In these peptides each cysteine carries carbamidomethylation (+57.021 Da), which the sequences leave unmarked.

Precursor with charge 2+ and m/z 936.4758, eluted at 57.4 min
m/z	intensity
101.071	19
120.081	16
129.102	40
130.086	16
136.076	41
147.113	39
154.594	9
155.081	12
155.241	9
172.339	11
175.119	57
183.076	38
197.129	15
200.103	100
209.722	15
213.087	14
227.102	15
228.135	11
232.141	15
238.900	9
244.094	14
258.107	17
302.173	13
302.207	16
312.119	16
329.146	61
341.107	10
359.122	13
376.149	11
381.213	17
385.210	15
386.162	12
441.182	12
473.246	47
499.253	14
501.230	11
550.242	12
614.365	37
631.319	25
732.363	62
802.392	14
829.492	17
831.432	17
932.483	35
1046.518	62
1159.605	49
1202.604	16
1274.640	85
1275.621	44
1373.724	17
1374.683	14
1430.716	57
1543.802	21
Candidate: AQELGVDLNTVTGTGPSGR
Posterior probability: 99%
Not ruled out: nothing close
Modifications: none
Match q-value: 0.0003
Source protein: Dihydrolipoamide acetyltransferase component of pyruvate dehydrogenase complex (PHATRDRAFT_bd1828, B7S3L5)
Precursor neutral mass: 1870.937 Da
Residues whose order the peaks leave open: A1-Q2, G13-T14, G15-S17
Identified fragments: 101.071 = imm(Q) | 155.081 = internal-GP | 175.119 = y1 | 183.076 = b2-NH3 | 200.103 = b2 | 228.135 = internal-LN | 232.141 = y2 | 258.107 = internal-QE | 302.173 = internal-TVT | 312.119 = b3-NH3 | 329.146 = b3 | 385.210 = internal-LGVD | 473.246 = y5 | 499.253 = b5 | 631.319 = y7 | 732.363 = y8 | 831.432 = y9 | 932.483 = y10 | 1046.518 = y11 | 1159.605 = y12 | 1274.640 = y13 | 1430.716 = y15 | 1543.802 = y16

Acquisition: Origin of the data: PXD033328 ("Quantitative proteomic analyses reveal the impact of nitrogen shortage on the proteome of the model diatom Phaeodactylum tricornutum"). Derived from Phaeodactylum tricornutum. Conditions of this sample: strain: Pt1 CCMP2561; material: cells; time: 7 days. The digestion used trypsin. How were the spectra acquired? On Q Exactive HF, using HCD.